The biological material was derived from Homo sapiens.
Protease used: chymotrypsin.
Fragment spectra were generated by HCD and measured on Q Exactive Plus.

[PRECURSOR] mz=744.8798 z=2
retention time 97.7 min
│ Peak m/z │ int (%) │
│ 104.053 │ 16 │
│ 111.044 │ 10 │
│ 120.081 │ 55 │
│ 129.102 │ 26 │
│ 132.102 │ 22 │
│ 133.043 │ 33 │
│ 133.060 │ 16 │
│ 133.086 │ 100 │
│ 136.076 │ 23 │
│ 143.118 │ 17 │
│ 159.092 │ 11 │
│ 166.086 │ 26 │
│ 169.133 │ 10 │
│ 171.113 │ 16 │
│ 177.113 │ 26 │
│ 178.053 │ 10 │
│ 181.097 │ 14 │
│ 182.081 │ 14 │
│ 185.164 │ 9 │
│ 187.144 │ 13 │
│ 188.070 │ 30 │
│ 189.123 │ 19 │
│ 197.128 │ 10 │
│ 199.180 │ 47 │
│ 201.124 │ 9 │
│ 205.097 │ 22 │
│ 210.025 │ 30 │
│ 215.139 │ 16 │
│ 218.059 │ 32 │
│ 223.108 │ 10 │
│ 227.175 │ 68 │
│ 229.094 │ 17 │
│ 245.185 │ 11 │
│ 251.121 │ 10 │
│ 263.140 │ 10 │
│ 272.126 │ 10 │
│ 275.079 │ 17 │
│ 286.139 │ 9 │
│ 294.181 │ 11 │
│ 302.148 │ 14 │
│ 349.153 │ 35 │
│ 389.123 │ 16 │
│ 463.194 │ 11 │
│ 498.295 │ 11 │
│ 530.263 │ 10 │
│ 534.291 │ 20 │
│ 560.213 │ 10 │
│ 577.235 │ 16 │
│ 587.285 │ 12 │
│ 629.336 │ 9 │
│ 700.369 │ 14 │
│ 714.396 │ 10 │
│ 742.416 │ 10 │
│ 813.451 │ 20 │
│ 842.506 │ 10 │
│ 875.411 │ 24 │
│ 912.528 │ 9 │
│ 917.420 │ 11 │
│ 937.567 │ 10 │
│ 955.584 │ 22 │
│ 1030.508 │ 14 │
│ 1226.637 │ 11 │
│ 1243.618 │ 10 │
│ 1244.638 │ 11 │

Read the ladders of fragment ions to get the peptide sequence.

Precursor m/z 744.8798, charge 2+, neutral mass 1487.745 Da.

y series, C-terminal residue first, counted from water plus a proton (19.018):
y1 132.102: +113.084 = L/I
y2 189.123: +57.021 = G
y3 349.153: +160.030 = C(+57.02)
y4 463.194: +114.041 = N
y5 577.235: +114.041 = N
From the last y ion to the intact peptide (MH+): 911.52 = an unresolved gap

Series: b; read from: N-terminus; start: a proton (1.007):
b2 227.175: +226.168 = a mass that would fit L/I + L/I
b ion 498.295: +271.120 = a mass that would fit D + R
b ion 742.416: +244.121 = a mass that would fit F + P, or L/I + M
b ion 813.451: +71.035 = A
b ion 912.528: +99.077 = V

Together the steps give {226.168}{271.120}{244.121}AVNNC[Carbamidomethyl]GL, with each open stretch written as its mass. L = Leu or Ile.

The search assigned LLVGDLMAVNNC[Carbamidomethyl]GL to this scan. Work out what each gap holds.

LL weighs 226.168, for the gap of 226.168.
VGD weighs 271.117, for the gap of 271.120.
LM weighs 244.125, for the gap of 244.121.
Peptide mass: 1487.748 Da (calculated).

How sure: 0.99
Peak assignments:
y1 +L 132.10
y2 +G 189.12
y3 +C[Carbamidomethyl] 349.15
y4 +N 463.19
y5 +N 577.24
b2 +LL 227.18
b5 +VGD 498.30
b7 +LM 742.42
b8 +A 813.45
b9 +V 912.53
y2-H2O 171.11
y5-NH3 560.21
a2 199.18
internal VGD 272.13
internal GDL 286.14
internal NNC[Carbamidomethyl] 389.12
imm(M) 104.05
imm(C(cam)) 133.04